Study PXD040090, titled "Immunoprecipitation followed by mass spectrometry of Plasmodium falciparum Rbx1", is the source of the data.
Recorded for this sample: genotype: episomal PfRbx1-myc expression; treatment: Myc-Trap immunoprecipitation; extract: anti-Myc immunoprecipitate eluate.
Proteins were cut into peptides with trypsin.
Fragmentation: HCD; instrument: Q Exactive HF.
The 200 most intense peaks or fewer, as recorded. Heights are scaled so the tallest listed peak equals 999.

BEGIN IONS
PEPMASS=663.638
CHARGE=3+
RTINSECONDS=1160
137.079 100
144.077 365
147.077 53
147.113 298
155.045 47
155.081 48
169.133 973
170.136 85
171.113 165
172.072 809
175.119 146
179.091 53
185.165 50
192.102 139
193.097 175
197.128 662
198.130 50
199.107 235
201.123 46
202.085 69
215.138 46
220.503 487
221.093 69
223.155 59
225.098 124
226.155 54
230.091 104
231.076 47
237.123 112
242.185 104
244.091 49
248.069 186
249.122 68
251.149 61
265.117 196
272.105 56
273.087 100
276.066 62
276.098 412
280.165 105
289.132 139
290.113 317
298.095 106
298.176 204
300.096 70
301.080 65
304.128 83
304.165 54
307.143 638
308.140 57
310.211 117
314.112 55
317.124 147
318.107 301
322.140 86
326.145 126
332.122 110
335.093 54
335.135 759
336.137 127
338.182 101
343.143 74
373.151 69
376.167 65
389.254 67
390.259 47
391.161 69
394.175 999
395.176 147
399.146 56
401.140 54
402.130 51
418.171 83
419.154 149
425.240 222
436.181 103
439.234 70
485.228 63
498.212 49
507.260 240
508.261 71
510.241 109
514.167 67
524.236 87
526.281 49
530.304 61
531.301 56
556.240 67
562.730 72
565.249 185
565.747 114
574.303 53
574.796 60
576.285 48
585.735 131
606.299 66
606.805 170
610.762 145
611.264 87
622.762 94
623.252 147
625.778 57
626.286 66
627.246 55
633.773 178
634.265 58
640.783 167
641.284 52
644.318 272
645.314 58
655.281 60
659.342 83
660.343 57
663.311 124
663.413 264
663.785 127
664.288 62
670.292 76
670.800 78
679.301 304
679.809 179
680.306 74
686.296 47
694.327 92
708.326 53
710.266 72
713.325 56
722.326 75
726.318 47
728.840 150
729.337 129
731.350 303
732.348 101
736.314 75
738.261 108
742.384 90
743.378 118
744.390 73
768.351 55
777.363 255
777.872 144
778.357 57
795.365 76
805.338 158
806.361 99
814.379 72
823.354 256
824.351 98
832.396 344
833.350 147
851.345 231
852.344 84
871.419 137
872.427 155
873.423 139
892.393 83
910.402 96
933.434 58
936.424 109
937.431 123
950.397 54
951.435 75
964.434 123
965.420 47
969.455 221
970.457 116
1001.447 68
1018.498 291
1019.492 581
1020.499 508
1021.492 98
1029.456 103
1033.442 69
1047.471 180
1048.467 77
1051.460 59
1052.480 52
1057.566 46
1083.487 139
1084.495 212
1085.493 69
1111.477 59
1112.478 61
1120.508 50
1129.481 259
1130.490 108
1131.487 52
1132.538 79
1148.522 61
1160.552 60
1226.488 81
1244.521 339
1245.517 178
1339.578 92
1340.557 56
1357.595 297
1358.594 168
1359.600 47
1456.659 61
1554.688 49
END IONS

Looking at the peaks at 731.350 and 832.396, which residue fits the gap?
A difference of 101.046 is observed; it matches threonine (T), residue mass 101.048.

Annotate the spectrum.
a(2)	144.077
y(1)	147.113
b(2)-NH3	155.045
PV-CO internal	169.133
PV-CO internal isotope	170.136
TP-CO internal	171.113
b(2)	172.072
GY-CO internal	193.097
PV internal	197.128
PV internal isotope	198.130
TP internal	199.107
IS internal	201.123
GY internal	221.093
HI-CO internal	223.155
SH internal	225.098
YT-CO internal	237.123
SC(+57.02) internal	248.069
HI internal	251.149
YT internal	265.117
DC(+57.02) internal	276.066
TPV-H2O internal	280.165
y(2)-H2O	289.132
y(2)-NH3	290.113
C(+57.02)H internal	298.095
TPV internal	298.176
GYT-H2O internal	304.128
y(2)	307.143
PVL internal	310.211
b(3)-H2O	317.124
b(3)-NH3	318.107
GYT internal	322.140
HTS internal	326.145
b(3)	335.135
b(3) isotope	336.137
SHI internal	338.182
y(3)-H2O	376.167
y(3)	394.175
y(3) isotope	395.176
C(+57.02)HT internal	399.146
b(4)-H2O	418.171
b(4)-NH3	419.154
PVLD internal	425.240
b(4)	436.181
y(8)++	485.228
HISC(+57.02) internal	498.212
y(4)	507.260
y(4) isotope	508.261
DC(+57.02)HT internal	514.167
y(9)-H2O++	556.240
y(9)++	565.249
y(9)++ isotope	565.747
y(10)++	622.762
y(5)	644.318
y(11)-H2O++	670.292
y(11)++	679.301
y(11)++ isotope	679.809
y(11)++ 2nd isotope	680.306
PVLDC(+57.02)H internal	722.326
y(12)++	728.840
y(12)++ isotope	729.337
y(6)	731.350
y(6) isotope	732.348
y(13)-H2O++	768.351
y(13)++	777.363
y(13)++ isotope	777.872
y(7)-H2O	814.379
y(7)	832.396
y(8)	969.455
y(8) isotope	970.457
y(9)-H2O	1111.477
y(9)-H2O isotope	1112.478
y(9)	1129.481
y(9) isotope	1130.490
y(9) 2nd isotope	1131.487
y(10)	1244.521
y(10) isotope	1245.517
y(11)-H2O	1339.578
y(11)	1357.595
y(11) isotope	1358.594
y(11) 2nd isotope	1359.600
y(12)	1456.659

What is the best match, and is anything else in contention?
NGYTPVLDC(+57.02)HTSHISC(+57.02)K (0.99)

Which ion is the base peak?
The ion at m/z 394.175 is y(3), corresponding to the last 3 residues (SCK), charge 1+.

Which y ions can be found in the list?
y1, y2, y3, y4, y5, y6, y7, y8, y9, y10, y11, y12 and y13.

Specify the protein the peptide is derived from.
Elongation factor 1-alpha (PF3D7_1357000, Q8I0P6), residues 341 to 357.